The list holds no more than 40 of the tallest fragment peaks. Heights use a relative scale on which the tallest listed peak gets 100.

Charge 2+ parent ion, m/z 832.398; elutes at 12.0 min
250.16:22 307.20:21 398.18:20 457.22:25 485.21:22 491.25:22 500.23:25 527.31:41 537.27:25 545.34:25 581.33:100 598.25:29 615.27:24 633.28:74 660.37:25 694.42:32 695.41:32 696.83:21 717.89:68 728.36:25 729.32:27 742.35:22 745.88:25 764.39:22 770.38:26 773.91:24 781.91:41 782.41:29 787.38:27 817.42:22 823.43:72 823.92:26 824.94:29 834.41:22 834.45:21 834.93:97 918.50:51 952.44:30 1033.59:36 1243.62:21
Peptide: TQDSSNISHIGTFEK (very high)
Modifications: none | Calculated monoisotopic mass: 1662.7849 Da | Intensity explained: 44% | Order not fixed by the main ion series: S4-N6, S8-H9, G11-K15
Peaks accounted for: a5 = 491.25, y5 = 581.33, b6-H2O = 615.27, b6 = 633.28, y12²⁺ = 660.37, y6 = 694.42, y13²⁺ = 717.89, b7-H2O = 728.36, b7-NH3 = 729.32, y14²⁺ = 781.91, p-H2O²⁺ = 823.43, y8 = 918.50, b9-H2O = 952.44

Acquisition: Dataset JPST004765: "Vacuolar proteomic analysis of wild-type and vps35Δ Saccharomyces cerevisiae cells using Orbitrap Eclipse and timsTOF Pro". Taxon: Saccharomyces cerevisiae. Vacuoles isolated from stationary-phase yeast cells; label-free LC-MS/MS acquired on Orbitrap Eclipse and timsTOF Pro for cross-validation. Experimental condition: strain: BY4741; material: isolated vacuoles; genotype: vps35 deletion; time: stationary phase. The peptides result from digestion with trypsin. Fragments were measured at unit resolution, so match them within 0.5 m/z.